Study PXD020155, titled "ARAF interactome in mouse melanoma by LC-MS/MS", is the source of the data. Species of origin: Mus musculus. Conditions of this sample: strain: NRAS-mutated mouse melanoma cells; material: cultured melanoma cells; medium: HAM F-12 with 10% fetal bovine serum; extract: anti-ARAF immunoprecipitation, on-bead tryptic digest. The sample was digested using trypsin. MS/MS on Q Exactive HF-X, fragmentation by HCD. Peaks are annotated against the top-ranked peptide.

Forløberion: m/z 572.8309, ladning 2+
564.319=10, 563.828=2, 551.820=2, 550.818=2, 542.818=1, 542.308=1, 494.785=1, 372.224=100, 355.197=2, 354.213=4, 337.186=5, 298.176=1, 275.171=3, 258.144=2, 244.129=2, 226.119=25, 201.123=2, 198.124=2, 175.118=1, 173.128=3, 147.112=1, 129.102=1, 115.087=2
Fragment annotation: nothing assigned
Peptide candidates: no peptide assigned
Neutral mass: 1143.647 Da